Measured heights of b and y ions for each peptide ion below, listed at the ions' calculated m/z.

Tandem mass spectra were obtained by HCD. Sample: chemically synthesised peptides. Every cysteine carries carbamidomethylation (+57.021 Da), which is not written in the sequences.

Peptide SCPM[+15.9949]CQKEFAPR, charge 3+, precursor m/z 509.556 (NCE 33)
1. 175.119: 4.0 y1
2. 248.070: 22.0 b2
3. 272.172: 9.0 y2
4. 343.209: 7.0 y3
5. 374.211: 1.0 y6²⁺
6. 490.277: 15.0 y4
7. 518.256: 8.0 y8²⁺
8. 591.773: 14.0 y9²⁺
9. 619.320: 13.0 y5
10. 640.300: 100.0 y10²⁺
11. 747.415: 8.0 y6
12. 875.473: 4.0 y7
13. 1035.504: 13.0 y8

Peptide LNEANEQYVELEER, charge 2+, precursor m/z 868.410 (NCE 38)
1. 175.119: 70.0 y1
2. 228.134: 98.0 b2
3. 304.162: 91.0 y2
4. 357.177: 46.0 b3
5. 428.214: 8.0 b4
6. 433.204: 36.0 y3
7. 542.257: 3.0 b5
8. 546.288: 73.0 y4
9. 671.299: 6.0 b6
10. 675.331: 74.0 y5
11. 774.399: 74.0 y6
12. 937.463: 100.0 y7
13. 1065.521: 66.0 y8
14. 1194.564: 40.0 y9
15. 1308.607: 52.0 y10
16. 1379.644: 38.0 y11
17. 1508.686: 11.0 y12
18. 1622.729: 1.0 y13

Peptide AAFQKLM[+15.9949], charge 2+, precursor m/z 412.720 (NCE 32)
1. 143.081: 47.0 b2
2. 166.053: 84.0 y1
3. 279.137: 39.0 y2
4. 290.150: 4.0 b3
5. 341.683: 16.0 y5²⁺
6. 407.232: 100.0 y3
7. 535.291: 71.0 y4
8. 659.388: 5.0 b6
9. 682.359: 35.0 y5
10. 753.396: 6.0 y6

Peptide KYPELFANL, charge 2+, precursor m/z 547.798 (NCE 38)
1. 132.102: 63.7 y1
2. 246.145: 50.0 y2
3. 292.166: 23.7 b2
4. 317.182: 6.2 y3
5. 389.218: 3.8 b3
6. 389.710: 2.5 b6²⁺
7. 464.250: 2.5 y4
8. 518.261: 35.0 b4
9. 631.345: 100.0 b5
10. 778.413: 38.8 b6
11. 803.430: 3.8 y7
12. 849.451: 16.3 b7
13. 963.493: 6.2 b8

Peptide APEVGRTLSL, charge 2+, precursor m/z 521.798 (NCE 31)
1. 132.102: 11.0 y1
2. 169.097: 25.0 b2
3. 219.134: 18.0 y2
4. 298.140: 18.0 b3
5. 356.193: 2.0 b7²⁺
6. 397.208: 2.0 b4
7. 412.735: 2.0 b8²⁺
8. 456.251: 3.0 b9²⁺
9. 486.280: 100.0 y9²⁺
10. 589.367: 4.0 y5
11. 646.388: 53.0 y6
12. 745.457: 80.0 y7
13. 824.462: 9.0 b8
14. 874.499: 88.0 y8
15. 911.495: 4.0 b9
16. 971.552: 13.0 y9